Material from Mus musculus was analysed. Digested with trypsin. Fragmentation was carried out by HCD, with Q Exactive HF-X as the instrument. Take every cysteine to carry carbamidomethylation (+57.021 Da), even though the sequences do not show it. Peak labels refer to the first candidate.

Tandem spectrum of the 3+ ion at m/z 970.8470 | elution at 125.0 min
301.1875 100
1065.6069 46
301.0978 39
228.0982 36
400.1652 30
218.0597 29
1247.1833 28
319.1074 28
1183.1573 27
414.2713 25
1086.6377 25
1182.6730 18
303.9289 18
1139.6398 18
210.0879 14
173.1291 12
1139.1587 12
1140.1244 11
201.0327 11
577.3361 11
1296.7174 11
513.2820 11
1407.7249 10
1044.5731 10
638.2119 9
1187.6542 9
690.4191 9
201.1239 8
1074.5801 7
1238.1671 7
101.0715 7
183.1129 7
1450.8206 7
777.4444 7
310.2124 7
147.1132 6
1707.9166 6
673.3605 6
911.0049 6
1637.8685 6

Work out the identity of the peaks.
147.1132 -> y(1) | 173.1291 -> internal TV-CO | 183.1129 -> internal TV-H2O | 201.1239 -> internal TV | 218.0597 -> b(2) | 301.0978 -> b(3)-H2O | 301.1875 -> y(3) | 310.2124 -> internal PLV | 319.1074 -> b(3) | 400.1652 -> b(4)-H2O | 414.2713 -> y(4) | 577.3361 -> y(5) | 690.4191 -> y(6) | 911.0049 -> y(16)++ | 1065.6069 -> y(19)++ | 1086.6377 -> y(9) | 1238.1671 -> y(22)-H2O++ | 1247.1833 -> y(22)++ | 1296.7174 -> y(23)++ | 1450.8206 -> y(12) | 1707.9166 -> y(15)

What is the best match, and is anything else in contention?
GCTVESFPLVIAGEHNIPWLLYLPGK [99%]

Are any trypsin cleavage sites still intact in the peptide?
No, none.